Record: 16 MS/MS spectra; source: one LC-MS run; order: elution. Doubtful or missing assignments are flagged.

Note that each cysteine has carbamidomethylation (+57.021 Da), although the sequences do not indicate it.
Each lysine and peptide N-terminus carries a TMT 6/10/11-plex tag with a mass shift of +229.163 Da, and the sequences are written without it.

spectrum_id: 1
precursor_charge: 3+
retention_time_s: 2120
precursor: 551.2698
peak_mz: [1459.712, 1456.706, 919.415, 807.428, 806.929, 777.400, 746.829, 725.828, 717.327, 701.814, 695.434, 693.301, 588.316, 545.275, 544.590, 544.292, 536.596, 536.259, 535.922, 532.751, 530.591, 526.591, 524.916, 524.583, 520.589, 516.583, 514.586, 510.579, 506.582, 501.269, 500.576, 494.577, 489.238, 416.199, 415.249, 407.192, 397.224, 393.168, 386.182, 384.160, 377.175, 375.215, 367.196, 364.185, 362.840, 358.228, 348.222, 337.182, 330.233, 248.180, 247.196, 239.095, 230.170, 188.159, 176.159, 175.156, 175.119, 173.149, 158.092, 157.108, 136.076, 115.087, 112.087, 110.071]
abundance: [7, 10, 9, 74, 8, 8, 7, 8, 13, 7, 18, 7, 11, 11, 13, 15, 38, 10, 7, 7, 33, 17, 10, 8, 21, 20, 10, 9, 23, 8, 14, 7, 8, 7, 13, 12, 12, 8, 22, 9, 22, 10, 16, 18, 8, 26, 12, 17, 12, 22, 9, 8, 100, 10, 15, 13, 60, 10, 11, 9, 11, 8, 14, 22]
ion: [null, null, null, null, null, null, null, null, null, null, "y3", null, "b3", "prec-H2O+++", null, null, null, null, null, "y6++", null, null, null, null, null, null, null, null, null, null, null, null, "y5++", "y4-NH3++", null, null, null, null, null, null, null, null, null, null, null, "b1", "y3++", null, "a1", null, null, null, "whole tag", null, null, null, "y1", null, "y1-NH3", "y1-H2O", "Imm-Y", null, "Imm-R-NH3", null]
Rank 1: QTESEDKYR + a calcium ion in place of two protons (+37.947 Da) (site open)
Confidence in the match: 0.90

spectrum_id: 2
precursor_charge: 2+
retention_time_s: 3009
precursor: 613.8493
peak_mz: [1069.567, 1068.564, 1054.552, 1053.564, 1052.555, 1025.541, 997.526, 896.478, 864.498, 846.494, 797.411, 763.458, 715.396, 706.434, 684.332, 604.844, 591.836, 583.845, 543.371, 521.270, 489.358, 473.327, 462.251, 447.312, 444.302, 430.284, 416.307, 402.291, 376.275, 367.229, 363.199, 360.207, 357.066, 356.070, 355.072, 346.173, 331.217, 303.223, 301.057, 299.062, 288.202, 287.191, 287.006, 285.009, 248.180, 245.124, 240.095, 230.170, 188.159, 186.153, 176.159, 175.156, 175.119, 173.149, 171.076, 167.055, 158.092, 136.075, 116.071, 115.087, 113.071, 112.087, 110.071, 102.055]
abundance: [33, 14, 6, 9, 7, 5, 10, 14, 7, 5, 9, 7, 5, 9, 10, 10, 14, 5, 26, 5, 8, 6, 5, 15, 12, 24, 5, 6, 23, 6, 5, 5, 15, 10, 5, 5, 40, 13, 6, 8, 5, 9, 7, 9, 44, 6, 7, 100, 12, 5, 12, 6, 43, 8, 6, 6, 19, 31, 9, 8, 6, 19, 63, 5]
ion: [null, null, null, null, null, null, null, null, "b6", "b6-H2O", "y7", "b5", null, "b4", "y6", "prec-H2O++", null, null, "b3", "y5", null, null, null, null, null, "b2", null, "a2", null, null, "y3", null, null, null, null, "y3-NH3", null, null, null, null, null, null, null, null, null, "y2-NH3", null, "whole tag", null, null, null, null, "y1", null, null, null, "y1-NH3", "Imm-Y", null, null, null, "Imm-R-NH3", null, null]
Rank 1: SLIYGTTSR
Confidence in the match: 0.75
Could also be: another sequence or form - 0.25

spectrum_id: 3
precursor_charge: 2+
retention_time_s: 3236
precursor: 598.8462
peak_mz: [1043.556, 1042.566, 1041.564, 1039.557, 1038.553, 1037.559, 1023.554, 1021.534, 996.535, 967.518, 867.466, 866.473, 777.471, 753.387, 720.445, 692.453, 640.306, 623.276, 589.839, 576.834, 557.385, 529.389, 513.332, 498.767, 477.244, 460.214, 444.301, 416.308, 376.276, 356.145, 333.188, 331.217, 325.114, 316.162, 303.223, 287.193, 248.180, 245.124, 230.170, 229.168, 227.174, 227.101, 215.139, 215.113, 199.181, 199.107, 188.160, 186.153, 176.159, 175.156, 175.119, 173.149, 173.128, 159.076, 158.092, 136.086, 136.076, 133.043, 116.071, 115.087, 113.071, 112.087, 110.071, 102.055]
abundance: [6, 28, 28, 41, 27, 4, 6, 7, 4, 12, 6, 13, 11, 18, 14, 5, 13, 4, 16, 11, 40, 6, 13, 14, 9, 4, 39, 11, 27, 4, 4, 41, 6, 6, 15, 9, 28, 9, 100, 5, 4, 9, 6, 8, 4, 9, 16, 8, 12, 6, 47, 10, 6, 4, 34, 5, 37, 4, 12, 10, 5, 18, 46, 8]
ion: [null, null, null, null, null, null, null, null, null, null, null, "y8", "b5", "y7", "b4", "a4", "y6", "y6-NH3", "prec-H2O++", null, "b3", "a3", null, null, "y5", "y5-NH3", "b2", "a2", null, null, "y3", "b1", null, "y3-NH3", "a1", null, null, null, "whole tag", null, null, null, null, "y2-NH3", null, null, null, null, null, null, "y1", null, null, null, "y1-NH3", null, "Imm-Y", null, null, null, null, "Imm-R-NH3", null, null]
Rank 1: TIIYGSTGR
Confidence in the match: 0.90
Monoisotopic mass: 1195.6764 Da

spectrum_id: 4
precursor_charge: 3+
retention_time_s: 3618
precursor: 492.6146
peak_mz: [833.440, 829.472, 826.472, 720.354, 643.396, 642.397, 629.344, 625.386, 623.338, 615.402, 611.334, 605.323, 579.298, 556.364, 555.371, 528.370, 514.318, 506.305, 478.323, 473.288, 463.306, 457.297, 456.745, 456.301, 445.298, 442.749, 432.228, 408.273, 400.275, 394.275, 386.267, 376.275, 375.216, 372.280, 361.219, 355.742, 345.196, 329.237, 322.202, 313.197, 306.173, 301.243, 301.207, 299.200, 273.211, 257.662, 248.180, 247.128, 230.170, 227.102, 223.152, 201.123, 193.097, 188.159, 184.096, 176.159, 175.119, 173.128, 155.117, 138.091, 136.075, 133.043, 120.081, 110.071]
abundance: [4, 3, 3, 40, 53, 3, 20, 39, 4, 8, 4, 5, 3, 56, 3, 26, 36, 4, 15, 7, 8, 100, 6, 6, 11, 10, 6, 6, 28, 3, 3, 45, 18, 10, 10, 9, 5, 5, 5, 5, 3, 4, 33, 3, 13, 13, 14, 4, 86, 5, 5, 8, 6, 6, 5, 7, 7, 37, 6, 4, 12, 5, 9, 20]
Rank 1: none found

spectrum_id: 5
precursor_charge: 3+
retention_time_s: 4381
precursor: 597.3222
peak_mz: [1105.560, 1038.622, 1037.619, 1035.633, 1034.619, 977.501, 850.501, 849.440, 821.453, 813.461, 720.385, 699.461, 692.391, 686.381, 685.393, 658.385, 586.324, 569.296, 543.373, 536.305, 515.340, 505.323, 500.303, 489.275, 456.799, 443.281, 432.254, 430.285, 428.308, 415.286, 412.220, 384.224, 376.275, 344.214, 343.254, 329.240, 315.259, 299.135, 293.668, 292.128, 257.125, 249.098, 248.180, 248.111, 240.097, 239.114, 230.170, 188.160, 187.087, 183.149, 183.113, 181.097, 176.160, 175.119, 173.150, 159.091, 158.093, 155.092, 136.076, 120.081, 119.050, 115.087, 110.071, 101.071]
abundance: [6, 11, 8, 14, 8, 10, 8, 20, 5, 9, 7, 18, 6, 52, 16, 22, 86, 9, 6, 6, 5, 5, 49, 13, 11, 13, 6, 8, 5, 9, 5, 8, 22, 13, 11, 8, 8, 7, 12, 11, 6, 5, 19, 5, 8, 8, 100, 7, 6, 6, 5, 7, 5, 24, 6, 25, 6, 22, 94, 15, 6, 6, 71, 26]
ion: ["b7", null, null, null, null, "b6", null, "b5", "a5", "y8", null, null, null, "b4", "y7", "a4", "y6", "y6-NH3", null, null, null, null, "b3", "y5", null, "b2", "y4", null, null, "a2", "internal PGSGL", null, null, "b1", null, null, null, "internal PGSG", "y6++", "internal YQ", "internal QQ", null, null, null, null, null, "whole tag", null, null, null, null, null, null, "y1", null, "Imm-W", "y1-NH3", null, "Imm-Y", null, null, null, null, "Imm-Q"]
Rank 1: NVGWYQQVPGSGLR
Confidence in the match: 0.99
Monoisotopic mass: 1788.9474 Da

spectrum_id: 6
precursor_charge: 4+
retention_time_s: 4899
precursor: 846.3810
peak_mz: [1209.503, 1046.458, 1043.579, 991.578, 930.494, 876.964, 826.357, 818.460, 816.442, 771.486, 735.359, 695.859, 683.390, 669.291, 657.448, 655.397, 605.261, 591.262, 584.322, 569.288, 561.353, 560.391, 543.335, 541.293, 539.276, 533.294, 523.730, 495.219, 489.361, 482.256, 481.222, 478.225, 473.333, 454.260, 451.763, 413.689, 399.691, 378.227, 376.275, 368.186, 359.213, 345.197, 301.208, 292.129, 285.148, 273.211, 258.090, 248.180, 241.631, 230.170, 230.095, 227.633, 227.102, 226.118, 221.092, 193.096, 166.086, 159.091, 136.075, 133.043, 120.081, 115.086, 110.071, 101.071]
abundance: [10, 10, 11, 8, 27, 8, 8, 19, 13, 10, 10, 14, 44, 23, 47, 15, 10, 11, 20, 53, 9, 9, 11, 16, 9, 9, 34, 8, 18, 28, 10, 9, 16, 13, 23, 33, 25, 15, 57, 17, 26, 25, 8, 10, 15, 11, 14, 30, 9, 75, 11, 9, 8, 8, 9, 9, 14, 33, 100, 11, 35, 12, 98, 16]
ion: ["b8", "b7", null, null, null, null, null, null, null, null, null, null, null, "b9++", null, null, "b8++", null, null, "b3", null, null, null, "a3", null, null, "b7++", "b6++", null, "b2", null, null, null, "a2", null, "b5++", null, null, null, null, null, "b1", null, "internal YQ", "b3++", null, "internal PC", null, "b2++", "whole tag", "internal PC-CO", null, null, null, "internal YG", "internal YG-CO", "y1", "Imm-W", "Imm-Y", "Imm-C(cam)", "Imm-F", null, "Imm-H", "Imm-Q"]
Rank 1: DHSPCYGYQWLSEEHQDAYHSANLVF
Confidence in the match: 0.90
Monoisotopic mass: 3381.4988 Da
Protein's organism: Bos taurus

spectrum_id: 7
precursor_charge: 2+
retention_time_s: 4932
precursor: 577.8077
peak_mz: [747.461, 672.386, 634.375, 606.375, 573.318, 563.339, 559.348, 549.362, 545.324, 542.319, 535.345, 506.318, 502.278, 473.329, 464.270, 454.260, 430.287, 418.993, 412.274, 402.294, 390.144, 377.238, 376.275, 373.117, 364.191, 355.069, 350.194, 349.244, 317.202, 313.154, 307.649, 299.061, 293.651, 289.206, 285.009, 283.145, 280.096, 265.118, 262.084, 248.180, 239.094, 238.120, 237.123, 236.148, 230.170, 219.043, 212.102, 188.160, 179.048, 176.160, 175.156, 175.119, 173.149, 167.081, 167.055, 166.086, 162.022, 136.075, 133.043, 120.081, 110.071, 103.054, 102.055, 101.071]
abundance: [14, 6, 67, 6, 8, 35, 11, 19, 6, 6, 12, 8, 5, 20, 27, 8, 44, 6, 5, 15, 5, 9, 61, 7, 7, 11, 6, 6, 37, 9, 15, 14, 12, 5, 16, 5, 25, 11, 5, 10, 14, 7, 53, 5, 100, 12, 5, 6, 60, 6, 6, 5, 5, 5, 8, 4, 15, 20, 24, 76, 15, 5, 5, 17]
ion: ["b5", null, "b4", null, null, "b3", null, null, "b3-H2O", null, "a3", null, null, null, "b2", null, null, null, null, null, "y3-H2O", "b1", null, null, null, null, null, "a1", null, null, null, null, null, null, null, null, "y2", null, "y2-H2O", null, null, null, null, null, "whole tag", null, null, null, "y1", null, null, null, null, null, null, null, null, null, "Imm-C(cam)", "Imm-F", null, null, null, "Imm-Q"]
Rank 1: FSVAIQTC
Confidence in the match: 0.99
Monoisotopic mass: 1153.6004 Da

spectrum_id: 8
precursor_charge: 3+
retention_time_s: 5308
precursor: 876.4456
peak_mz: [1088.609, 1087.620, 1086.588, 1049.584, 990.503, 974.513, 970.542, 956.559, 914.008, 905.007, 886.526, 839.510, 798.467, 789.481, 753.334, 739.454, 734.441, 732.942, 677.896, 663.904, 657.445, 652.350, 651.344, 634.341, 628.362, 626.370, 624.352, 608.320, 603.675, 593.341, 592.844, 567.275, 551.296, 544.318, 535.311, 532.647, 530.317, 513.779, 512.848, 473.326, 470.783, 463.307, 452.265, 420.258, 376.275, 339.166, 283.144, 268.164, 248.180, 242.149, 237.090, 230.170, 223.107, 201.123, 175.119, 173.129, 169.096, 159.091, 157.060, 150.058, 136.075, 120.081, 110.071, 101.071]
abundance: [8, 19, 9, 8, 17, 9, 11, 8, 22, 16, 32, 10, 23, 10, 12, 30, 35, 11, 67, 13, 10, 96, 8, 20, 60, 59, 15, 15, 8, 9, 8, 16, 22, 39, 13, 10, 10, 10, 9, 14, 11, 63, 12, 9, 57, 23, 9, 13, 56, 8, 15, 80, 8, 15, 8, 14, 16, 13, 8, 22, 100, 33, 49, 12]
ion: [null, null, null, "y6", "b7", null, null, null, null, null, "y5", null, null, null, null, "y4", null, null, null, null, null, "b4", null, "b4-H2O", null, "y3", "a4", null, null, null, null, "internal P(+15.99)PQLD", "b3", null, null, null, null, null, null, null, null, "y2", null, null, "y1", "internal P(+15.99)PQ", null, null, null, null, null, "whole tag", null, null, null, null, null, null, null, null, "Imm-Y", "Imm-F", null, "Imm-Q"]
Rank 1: YGTTP(+15.99)PQLDADSSYFLYSK
Confidence in the match: 0.35
Could also be: YGTTPP(+15.99)QLDADSSYFLYSK - 0.35; another sequence or form - 0.30

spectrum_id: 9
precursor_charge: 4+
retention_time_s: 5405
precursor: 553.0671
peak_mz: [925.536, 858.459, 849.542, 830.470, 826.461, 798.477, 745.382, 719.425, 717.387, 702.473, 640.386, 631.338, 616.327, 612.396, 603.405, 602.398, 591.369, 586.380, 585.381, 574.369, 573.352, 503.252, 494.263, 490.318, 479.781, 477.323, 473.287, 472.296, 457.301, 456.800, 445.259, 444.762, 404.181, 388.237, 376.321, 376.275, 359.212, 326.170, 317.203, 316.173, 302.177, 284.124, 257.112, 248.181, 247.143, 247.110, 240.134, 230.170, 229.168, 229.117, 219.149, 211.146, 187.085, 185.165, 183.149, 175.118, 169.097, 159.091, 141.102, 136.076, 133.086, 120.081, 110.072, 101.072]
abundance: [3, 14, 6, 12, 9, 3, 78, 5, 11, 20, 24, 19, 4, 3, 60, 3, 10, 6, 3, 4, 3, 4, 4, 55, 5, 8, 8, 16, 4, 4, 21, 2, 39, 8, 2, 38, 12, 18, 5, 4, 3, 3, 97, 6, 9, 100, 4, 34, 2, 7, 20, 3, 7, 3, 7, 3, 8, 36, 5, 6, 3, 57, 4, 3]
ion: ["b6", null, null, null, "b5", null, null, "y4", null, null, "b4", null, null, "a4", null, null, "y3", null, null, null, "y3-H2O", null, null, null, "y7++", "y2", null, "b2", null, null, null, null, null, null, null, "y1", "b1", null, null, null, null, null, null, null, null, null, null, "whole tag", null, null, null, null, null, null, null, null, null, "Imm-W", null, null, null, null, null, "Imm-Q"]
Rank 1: EIPAWVPLDPAAQNTK with an M+1 precursor
Confidence in the match: 0.99
Monoisotopic mass: 2207.2356 Da
Protein's organism: Bos taurus

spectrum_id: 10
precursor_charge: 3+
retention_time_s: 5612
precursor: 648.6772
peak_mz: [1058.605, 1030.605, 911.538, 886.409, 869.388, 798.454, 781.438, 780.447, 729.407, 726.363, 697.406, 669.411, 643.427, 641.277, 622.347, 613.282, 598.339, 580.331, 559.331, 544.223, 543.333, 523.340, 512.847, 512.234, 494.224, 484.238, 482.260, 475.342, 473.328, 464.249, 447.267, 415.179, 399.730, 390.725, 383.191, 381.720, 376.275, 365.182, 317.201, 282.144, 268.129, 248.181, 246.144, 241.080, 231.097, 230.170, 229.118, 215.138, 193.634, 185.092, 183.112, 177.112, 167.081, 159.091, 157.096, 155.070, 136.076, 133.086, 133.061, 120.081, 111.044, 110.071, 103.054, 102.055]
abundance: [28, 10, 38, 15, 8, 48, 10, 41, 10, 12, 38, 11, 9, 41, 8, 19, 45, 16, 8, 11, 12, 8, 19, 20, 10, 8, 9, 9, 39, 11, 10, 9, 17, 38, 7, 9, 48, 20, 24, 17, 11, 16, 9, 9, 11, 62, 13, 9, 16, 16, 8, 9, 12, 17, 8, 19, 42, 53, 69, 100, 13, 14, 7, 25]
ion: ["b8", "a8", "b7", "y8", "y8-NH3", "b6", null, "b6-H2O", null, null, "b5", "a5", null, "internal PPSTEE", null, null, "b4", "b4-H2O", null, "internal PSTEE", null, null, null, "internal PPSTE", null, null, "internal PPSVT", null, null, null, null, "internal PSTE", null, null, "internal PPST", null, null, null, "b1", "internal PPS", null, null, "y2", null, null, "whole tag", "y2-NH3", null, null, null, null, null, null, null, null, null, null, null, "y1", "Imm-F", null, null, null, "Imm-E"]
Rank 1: SPPSVTLFPPSTEELN
Confidence in the match: 0.99
Monoisotopic mass: 1943.0091 Da

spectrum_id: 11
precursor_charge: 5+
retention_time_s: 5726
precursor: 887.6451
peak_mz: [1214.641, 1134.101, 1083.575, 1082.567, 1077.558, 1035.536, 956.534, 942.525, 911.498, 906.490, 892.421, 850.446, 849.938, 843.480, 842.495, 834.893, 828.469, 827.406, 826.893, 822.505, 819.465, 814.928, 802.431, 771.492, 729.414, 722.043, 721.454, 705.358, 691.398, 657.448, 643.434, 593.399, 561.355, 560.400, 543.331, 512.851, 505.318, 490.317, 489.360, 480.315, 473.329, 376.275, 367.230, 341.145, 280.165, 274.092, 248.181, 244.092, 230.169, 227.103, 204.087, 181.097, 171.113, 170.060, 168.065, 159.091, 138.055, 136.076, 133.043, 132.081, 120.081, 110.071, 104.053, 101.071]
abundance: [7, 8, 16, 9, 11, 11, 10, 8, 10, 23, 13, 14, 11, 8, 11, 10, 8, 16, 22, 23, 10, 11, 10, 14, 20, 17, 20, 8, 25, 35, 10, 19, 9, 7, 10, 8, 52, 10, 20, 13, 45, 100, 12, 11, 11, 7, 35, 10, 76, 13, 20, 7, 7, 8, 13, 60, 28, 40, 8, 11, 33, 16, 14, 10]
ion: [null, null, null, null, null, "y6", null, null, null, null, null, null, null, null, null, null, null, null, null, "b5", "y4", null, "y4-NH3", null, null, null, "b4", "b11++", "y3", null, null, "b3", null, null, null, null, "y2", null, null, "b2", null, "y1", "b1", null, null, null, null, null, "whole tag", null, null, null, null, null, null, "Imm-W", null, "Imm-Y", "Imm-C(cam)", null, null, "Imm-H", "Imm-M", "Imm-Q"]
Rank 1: HLIQTPSGCGEQNM(+15.99)IGMTPTVIAVHYLDSTDQWEK with an M+3 precursor
Confidence in the match: 0.35
Could also be: HLIQTPSGCGEQNMIGM(+15.99)TPTVIAVHYLDSTDQWEK with an M+3 precursor - 0.30; HLIQTPSGCGEQNMIGMTPTVIAVH(+15.99)YLDSTDQWEK with an M+3 precursor - 0.10; HLIQTPSGCGEQN(+0.98)M(+15.99)IGMTPTVIAVHYLDSTDQWEK with an M+2 precursor - 0.10; another sequence or form - 0.15

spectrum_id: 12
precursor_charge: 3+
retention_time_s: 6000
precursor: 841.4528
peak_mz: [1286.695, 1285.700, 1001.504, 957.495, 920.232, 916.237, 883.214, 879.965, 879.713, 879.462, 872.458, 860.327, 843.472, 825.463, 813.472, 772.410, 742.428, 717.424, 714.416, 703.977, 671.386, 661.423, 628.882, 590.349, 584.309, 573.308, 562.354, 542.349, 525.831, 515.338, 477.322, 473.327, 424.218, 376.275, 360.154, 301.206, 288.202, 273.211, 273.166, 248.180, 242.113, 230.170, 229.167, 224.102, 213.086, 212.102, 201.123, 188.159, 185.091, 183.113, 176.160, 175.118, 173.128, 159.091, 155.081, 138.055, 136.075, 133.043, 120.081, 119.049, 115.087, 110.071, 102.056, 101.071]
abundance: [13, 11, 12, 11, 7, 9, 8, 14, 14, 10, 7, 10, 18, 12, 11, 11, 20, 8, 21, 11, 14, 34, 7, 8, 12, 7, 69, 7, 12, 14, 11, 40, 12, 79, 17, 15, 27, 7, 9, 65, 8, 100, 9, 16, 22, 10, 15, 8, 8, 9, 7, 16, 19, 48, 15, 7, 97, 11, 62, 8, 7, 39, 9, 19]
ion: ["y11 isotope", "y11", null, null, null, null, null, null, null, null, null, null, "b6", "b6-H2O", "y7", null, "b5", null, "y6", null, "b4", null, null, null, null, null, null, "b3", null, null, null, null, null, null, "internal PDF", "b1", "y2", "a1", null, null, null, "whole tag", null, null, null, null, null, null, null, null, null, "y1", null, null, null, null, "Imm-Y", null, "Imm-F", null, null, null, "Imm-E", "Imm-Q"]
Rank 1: ALQEATYQ(+0.98)TPDFIVPLTDLR with an M+1 precursor
Confidence in the match: 0.70
Could also be: ALQEATYQTPDFIVPLTDLR with an M+2 precursor - 0.20
Protein's organism: Bos taurus

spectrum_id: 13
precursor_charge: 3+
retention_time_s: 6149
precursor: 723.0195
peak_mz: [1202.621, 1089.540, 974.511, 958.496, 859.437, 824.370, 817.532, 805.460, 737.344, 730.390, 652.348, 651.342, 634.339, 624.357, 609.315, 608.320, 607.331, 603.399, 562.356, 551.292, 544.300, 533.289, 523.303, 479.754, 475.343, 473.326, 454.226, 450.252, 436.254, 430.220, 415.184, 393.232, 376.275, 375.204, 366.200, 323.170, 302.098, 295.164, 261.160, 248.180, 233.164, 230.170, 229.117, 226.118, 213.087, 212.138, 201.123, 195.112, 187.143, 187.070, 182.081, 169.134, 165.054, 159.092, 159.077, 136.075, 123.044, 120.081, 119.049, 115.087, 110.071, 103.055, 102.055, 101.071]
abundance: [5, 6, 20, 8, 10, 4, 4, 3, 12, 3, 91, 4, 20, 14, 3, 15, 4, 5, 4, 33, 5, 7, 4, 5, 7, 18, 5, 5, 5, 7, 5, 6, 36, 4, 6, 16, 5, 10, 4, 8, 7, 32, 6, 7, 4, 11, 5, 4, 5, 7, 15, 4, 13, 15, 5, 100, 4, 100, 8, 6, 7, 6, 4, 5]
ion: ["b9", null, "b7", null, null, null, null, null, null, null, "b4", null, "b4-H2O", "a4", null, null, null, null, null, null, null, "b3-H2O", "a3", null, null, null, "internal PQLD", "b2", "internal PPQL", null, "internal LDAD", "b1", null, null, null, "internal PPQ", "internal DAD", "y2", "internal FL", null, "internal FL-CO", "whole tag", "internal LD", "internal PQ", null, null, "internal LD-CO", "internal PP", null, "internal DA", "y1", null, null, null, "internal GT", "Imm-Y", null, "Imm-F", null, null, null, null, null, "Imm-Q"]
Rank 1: YGTTPPQLDADSSYFLY
Confidence in the match: 0.99
Monoisotopic mass: 2166.0360 Da
Protein's organism: Bos taurus

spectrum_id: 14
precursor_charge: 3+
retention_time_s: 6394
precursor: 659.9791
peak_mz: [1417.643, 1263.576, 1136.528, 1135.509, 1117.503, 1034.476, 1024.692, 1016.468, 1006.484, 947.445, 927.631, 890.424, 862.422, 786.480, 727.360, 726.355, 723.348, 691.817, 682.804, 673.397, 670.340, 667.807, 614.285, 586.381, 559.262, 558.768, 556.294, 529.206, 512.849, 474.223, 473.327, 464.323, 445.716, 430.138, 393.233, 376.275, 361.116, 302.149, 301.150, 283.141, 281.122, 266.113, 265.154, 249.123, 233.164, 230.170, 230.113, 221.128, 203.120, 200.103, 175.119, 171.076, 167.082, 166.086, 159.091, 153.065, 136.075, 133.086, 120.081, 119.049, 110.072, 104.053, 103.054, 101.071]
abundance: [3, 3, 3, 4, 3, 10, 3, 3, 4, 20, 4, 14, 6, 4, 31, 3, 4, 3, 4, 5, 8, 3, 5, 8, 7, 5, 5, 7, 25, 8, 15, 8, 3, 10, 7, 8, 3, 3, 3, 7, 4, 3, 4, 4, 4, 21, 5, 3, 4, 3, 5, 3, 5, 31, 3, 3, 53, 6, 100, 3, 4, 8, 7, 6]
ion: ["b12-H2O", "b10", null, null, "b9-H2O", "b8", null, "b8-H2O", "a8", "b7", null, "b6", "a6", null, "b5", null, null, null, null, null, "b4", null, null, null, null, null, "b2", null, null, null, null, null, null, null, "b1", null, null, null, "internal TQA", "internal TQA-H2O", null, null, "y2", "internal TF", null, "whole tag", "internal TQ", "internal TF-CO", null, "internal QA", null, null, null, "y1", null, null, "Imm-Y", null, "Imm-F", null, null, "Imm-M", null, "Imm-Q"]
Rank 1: YYGGGYGSTQATFMVF
Confidence in the match: 0.99
Monoisotopic mass: 1976.9181 Da

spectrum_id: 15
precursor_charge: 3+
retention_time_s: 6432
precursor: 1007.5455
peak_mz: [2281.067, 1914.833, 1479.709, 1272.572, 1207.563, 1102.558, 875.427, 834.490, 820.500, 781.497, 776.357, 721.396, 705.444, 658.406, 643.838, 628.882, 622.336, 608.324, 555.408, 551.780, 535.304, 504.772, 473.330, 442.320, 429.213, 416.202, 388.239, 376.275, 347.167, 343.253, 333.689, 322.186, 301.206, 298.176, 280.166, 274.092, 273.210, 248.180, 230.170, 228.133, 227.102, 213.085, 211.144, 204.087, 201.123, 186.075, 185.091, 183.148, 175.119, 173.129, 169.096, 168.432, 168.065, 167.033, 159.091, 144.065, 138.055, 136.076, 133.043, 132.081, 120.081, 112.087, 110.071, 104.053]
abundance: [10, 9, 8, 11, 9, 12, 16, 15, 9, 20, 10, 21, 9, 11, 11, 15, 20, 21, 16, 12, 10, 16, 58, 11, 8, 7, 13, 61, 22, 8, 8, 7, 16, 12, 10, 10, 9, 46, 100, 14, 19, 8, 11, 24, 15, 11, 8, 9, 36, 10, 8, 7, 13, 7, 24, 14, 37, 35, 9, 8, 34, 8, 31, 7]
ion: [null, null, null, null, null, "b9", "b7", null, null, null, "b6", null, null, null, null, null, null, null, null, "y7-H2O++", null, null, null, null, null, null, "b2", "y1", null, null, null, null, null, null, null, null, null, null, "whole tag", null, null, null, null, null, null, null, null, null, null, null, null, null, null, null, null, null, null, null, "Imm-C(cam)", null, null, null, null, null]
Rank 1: GTGDDTVLNIALLSVISNQECNVK with an M+2 precursor
Confidence in the match: 0.55
Could also be: another sequence or form - 0.45

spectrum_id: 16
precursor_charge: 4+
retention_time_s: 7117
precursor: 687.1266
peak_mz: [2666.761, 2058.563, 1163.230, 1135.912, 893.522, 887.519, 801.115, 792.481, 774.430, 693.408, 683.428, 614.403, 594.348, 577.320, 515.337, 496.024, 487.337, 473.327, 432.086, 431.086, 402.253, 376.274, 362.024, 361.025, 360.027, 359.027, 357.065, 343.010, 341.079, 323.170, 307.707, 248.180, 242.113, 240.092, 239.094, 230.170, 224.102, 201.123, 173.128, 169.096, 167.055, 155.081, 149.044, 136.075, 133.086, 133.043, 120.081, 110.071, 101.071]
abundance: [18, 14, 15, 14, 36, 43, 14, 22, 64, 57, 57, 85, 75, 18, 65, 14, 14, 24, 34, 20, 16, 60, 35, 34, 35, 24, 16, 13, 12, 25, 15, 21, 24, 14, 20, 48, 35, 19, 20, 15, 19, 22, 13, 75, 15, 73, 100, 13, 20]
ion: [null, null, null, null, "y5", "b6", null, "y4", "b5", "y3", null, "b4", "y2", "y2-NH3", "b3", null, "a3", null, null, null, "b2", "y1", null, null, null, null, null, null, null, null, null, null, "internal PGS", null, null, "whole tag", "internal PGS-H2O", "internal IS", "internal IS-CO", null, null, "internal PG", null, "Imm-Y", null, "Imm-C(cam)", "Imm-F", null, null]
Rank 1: ATLVCLISDFYPGSVTVVW(+31.99)K
Confidence in the match: 0.90
Monoisotopic mass: 2744.4865 Da

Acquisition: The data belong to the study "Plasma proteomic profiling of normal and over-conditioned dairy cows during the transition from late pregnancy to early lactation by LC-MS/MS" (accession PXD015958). Sample species: Bos taurus. The study asks how the plasma proteome of dairy cows changes during the transition from late pregnancy to early lactation, and whether it differs between over-conditioned (high body condition score) and normal cows. Plasma from 5 cows per group at days -49, +7 and +21 relative to calving was measured by TMT 10plex quantitative proteomics, with a pooled internal standard in each plex. Recorded for this sample: strain: Holstein; material: blood plasma. Peptides were generated by digestion with trypsin. Measurements were performed with Q Exactive Plus as the instrument.